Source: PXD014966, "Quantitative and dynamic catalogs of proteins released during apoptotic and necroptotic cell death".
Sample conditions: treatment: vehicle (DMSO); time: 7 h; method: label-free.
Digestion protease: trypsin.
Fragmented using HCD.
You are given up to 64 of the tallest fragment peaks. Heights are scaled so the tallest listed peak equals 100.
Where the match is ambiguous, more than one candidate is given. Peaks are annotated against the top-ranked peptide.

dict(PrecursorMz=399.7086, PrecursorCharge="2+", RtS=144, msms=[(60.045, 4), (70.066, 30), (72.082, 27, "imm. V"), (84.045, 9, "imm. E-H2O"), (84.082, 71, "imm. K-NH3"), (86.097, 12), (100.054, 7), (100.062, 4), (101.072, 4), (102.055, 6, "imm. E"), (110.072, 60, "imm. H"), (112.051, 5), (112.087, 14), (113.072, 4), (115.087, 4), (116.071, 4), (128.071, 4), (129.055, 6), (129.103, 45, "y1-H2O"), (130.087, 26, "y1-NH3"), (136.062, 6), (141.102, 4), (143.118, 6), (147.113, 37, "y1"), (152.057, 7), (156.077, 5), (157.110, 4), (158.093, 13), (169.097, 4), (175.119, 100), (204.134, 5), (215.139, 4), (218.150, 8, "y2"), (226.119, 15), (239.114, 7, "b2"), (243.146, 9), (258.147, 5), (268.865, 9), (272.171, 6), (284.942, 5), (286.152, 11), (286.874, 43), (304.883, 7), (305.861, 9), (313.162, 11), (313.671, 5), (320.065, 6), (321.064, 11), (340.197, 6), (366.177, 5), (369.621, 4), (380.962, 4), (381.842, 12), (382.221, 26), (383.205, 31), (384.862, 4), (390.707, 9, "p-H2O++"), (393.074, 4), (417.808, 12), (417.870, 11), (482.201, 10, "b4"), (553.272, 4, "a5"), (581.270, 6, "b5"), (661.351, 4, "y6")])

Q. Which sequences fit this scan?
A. HTENVAK - 95%

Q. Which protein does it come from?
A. Transcriptional repressor CTCF (CTCF, P49711), residues 430 to 436.

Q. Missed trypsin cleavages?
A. Count: 0.